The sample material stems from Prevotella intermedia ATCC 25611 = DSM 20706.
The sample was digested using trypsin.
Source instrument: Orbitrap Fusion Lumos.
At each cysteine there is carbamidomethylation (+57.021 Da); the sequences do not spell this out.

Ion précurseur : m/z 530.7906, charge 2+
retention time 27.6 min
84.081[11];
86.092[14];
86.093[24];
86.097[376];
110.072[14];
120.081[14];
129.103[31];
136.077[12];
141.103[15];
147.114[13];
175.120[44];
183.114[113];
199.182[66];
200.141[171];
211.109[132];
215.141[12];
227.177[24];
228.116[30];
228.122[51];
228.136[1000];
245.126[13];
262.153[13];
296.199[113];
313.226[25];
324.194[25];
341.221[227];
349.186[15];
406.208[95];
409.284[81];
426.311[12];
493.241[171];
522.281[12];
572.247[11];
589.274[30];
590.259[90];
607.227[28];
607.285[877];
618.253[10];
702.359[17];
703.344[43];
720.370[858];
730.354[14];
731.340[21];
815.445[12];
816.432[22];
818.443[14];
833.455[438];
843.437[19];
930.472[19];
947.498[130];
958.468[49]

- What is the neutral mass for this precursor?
  1059.567 Da, calculated as (m/z − 1.00728) × 2.

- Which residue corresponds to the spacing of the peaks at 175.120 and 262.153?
  Here the gap is 87.033, a match for serine (S) with its residue mass of 87.032.

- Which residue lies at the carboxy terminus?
  Arginine, i.e. R.

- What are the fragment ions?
  m/z 175.120: y1
m/z 262.153: y2
m/z 349.186: y3
m/z 406.208: y4
m/z 493.241: y5
m/z 607.285: y6
m/z 720.370: y7
m/z 833.455: y8
m/z 947.498: y9
m/z 228.136: b2
m/z 341.221: b3
m/z 245.126: y2-NH3
m/z 589.274: y6-H2O
m/z 590.259: y6-NH3
m/z 702.359: y7-H2O
m/z 703.344: y7-NH3
m/z 815.445: y8-H2O
m/z 816.432: y8-NH3
m/z 930.472: y9-NH3
m/z 211.109: b2-NH3
m/z 324.194: b3-NH3
m/z 200.141: a2
m/z 313.226: a3
m/z 522.281: p-NH3^2
m/z 199.182: internal II-CO
m/z 227.177: internal II
m/z 86.097: imm. L/I

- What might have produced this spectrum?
  LNIINSGSSR [0.99]

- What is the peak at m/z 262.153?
  At m/z 262.153 the ion is y2, which denotes the last 2 residues (SR), charge 1+.